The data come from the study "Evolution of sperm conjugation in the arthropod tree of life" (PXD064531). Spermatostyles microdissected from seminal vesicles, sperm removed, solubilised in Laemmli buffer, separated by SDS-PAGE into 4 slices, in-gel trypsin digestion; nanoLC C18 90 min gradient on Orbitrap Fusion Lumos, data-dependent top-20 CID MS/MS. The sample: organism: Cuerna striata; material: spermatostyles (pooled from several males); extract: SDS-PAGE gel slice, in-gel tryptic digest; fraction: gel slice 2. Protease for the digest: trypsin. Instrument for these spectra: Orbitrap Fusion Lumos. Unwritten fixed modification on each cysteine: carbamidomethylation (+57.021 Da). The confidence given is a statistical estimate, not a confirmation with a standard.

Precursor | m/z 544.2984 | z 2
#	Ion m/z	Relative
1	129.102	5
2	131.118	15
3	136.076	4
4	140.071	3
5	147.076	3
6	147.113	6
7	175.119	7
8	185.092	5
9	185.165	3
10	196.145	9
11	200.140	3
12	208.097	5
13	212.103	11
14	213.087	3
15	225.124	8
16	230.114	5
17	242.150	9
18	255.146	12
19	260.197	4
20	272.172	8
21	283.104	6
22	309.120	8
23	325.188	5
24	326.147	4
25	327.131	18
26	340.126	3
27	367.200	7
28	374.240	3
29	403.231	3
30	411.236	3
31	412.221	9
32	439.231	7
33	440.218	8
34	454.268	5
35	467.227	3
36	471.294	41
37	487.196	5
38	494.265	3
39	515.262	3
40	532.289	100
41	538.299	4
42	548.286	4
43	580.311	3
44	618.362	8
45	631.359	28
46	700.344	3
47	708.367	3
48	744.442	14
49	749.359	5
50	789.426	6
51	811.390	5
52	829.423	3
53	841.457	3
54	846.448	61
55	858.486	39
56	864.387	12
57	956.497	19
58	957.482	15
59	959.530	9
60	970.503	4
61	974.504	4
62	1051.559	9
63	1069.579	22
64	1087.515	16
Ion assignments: {"y1 +K": 147.11, "y2 +L": 260.20, "y3 +N": 374.24, "y4 +P": 471.29, "y5 +F": 618.36, "y7 +GN": 789.43, "y8 +G": 846.45, "y9 +Q": 974.50, "b2 +LQ": 242.15, "y1-H2O": 129.10, "y4-NH3": 454.27, "y8-NH3": 829.42, "y9-NH3": 957.48, "b2-NH3": 225.12, "PNL internal": 325.19}
Peptide call: LQGGNFPNLK
Conf.: almost certain, 99%
Could also be: none in contention
Explained intensity: 27%
Backbone bonds with an ion: 8 of 9
Observed mass: 1086.582 Da